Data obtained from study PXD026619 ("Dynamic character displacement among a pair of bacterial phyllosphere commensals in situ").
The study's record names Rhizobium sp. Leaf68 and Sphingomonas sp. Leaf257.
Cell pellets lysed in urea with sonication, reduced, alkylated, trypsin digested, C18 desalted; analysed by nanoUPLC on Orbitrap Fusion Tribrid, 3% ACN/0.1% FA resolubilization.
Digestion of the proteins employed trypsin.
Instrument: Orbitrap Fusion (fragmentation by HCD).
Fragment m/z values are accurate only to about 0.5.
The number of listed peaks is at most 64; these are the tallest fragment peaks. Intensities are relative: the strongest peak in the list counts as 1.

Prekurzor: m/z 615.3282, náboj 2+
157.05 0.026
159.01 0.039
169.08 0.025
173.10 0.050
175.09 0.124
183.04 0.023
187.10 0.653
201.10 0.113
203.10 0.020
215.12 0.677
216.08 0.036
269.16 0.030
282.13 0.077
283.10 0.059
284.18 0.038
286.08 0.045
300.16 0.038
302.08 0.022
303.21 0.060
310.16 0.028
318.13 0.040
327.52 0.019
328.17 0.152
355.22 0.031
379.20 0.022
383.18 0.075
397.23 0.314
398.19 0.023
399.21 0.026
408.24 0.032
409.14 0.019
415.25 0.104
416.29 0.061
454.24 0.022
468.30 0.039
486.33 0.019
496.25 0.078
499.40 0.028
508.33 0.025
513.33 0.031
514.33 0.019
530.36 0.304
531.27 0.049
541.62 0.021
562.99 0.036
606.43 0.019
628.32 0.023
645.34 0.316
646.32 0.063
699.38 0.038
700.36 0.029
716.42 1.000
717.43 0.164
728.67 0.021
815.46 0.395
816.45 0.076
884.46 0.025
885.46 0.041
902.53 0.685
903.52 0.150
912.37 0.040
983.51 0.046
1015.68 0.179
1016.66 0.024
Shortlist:
  DVLSVADNLQR: almost certain
Chemical formula: C51H88N16O19
Calculated monoisotopic mass: 1228.6412 Da
Backbone bonds with an ion: 9 of 10
From protein: Protein GrpE (grpE, A0ABU5LU01)
Ion assignments: 157.05 (y1-H2O) | 175.09 (y1) | 187.10 (a2) | 215.12 (b2) | 300.16 (a3) | 303.21 (y2) | 310.16 (b3-H2O) | 328.17 (b3) | 397.23 (b4-H2O) | 398.19 (b4-H2O isotope) | 408.24 (y7++) | 415.25 (b4) | 416.29 (y3) | 486.33 (a5) | 496.25 (b5-H2O) | 508.33 (y9++) | 513.33 (y4-NH3) | 514.33 (b5) | 530.36 (y4) | 531.27 (y4 isotope) | 628.32 (y5-NH3) | 645.34 (y5) | 646.32 (y5 isotope) | 699.38 (y6-NH3) | 700.36 (b7) | 716.42 (y6) | 717.43 (y6 isotope) | 815.46 (y7) | 816.45 (y7 isotope) | 884.46 (y8-H2O) | 885.46 (y8-NH3) | 902.53 (y8) | 903.52 (y8 isotope) | 1015.68 (y9) | 1016.66 (y9 isotope)